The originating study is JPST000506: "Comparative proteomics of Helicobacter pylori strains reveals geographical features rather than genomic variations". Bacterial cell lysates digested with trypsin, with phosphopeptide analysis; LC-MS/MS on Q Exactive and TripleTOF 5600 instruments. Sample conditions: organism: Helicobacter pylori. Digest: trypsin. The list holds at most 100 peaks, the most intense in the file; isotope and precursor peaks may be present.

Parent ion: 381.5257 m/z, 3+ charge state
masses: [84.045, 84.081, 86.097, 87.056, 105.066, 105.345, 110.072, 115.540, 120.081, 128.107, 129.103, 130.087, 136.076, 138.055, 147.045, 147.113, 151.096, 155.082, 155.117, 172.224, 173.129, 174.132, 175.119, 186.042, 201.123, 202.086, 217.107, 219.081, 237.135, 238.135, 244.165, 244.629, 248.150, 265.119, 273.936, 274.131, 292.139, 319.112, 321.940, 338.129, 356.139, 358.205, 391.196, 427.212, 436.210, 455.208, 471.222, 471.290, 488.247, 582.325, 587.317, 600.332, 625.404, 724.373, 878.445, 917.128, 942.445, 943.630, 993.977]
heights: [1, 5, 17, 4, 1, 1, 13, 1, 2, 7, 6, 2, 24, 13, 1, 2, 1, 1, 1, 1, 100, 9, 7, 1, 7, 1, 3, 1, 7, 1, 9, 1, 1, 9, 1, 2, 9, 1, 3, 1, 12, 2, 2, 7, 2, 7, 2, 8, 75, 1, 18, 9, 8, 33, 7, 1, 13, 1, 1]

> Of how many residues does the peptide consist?
10 amino acid residues.

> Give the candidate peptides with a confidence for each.
1. SIAM[Oxidation]HVPSER (confident)

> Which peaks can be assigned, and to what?
imm. E-18 84.045 | imm. L/I 86.097 | imm. H 110.072 | a2 173.129 | a2 13C 174.132 | y1 175.119 | b2 201.123 | internal AM[Oxidation] 219.081 | internal HV 237.135 | a3 244.165 | y4^2+ 244.629 | internal AM[Oxidation]H 356.139 | y3 391.196 | y7^2+ 436.210 | internal AM[Oxidation]HV 455.208 | y4-17 471.222 | y4 488.247 | y5 587.317 | y6 724.373 | y8-64 878.445 | y8 942.445

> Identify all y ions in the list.
y1, y3, y4, y5, y6, y7 and y8.

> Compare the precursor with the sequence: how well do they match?
The calculated m/z equals 381.5256; accordingly, the error equals +0.2 ppm.

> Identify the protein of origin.
Beta-ketoacyl-[acyl-carrier-protein] synthase III (fabH, O24994, Helicobacter pylori), residues 9 to 18.

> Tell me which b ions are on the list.
b2.